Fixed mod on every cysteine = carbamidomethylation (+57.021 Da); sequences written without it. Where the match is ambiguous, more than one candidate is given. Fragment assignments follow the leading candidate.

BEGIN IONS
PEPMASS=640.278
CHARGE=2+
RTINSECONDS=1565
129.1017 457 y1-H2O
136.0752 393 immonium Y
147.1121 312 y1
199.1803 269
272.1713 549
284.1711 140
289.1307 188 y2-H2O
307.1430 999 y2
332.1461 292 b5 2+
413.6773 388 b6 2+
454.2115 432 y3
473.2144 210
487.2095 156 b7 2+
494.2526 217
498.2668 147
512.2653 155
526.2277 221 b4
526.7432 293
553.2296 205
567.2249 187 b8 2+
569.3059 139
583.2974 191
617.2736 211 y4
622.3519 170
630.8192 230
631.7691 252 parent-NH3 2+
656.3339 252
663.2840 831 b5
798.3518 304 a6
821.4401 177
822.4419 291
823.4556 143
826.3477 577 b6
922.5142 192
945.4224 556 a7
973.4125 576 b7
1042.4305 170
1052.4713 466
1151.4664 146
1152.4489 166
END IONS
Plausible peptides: {"(pyro)-QREEHYFCK": "confident"}
PTMs: cyclisation to pyroglutamate on the N-terminus; Calculated monoisotopic mass: 1278.5452 Da; Intensity explained: 60%; Bond coverage: 5 of 8; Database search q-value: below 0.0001; From protein: ADP-ribose glycohydrolase MACROD1 (MACROD1, Q9BQ69); Residues: 109-117; Protein's organism: Homo sapiens; Stretches of unproven order: Q1-E4

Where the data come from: The sample material stems from Homo sapiens. The sample: material: retinal pigment epithelium, organelle-enriched fraction; clinical group: no AMD (Minnesota Grading System stage 1). Digestion protease: trypsin. The peptides were measured on Orbitrap Fusion Lumos.